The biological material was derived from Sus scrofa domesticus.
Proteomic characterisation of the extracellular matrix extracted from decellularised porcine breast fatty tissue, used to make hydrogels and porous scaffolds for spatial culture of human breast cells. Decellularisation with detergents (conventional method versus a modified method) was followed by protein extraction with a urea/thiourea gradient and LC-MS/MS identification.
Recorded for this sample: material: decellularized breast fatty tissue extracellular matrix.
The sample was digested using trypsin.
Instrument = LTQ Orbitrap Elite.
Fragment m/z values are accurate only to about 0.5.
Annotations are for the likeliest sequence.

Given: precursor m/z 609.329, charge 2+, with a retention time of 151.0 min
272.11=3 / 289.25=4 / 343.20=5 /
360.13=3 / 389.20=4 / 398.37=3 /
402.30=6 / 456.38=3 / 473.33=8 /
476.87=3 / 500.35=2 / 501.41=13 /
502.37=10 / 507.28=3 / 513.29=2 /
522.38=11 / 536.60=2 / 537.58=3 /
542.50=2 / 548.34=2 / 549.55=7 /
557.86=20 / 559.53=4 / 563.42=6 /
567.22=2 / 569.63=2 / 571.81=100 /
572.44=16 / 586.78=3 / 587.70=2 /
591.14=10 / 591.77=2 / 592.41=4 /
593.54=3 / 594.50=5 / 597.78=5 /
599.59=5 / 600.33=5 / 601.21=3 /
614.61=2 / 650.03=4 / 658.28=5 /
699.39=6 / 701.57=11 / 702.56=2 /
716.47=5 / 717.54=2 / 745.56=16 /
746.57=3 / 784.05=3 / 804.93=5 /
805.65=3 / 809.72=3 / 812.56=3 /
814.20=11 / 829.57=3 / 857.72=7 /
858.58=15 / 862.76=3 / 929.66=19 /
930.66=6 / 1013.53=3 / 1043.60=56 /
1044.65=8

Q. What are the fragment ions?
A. 289.25 y3; 343.20 y4-17; 389.20 b4; 473.33 y5; 502.37 b5; 559.53 b6; 699.39 y8-17; 716.47 y8; 745.56 b8; 746.57 b8 M+1; 812.56 y9-17; 829.57 y9; 858.58 b9; 929.66 b10; 930.66 b10 M+1; 1043.60 b11; 1044.65 b11 M+1

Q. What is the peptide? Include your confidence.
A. ALGFLGGELANVG
How sure: 99%

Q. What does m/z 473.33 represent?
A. m/z 473.33 is due to y5, that is, the last 5 residues (LANVG), charge 1+.

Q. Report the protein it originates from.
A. Collagen alpha-3(VI) chain (COL6A3, A0A8D0XST9), residues 310 to 322 (shared; other genes: 40).